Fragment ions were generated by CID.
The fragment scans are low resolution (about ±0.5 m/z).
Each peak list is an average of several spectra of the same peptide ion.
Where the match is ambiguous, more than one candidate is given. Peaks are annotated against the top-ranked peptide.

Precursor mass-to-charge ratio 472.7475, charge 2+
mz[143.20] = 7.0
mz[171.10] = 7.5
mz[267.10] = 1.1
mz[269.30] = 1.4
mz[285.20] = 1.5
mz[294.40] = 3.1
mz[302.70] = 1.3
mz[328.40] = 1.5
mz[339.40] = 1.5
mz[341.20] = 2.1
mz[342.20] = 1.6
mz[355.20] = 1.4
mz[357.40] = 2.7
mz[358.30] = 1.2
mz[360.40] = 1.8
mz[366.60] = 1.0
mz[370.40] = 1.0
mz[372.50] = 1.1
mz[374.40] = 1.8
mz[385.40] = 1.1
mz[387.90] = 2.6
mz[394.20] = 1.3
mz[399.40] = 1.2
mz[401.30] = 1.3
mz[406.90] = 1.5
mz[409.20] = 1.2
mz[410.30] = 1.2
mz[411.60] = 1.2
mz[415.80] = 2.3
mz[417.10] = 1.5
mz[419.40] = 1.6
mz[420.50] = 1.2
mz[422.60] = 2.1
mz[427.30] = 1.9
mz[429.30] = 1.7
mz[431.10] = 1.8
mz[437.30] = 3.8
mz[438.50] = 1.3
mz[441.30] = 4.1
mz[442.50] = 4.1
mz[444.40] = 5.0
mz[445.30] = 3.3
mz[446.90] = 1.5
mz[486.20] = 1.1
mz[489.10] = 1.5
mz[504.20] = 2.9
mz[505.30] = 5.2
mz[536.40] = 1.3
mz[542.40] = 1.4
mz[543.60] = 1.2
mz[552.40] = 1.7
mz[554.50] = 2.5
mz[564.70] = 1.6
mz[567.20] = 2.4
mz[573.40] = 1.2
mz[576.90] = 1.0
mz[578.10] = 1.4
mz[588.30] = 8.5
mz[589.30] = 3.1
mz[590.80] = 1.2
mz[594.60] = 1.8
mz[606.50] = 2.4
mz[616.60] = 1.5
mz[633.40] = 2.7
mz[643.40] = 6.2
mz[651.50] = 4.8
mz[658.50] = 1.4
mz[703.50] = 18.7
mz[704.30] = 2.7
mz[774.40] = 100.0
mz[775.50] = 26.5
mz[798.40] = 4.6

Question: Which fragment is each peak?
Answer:
y2 +FK 294.40
y3 +F 441.30
y4 +F 588.30
y5 +D 703.50
y6 +A 774.40
y6²⁺ 387.90
y7²⁺ +L 444.40
b2 +GL 171.10
b4 +AD 357.40
b5 +F 504.20
b6 +F 651.50
b7 +F 798.40
b6-H2O 633.40
a2 143.20
y4 iso1 589.30
y6 iso1 775.50

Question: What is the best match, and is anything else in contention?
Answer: GLADFFFK
How sure: firm

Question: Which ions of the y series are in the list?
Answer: y2, y3, y4, y5, y6 and y7.

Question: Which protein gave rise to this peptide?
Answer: CDP-diacylglycerol--glycerol-3-phosphate 3-phosphatidyltransferase (pgs1, Q9HDW1), residues 184 to 191.

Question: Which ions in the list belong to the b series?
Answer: b2, b4, b5, b6 and b7.

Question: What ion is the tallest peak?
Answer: The ion y6 accounts for m/z 774.40: the last 6 residues (ADFFFK), charge 1+.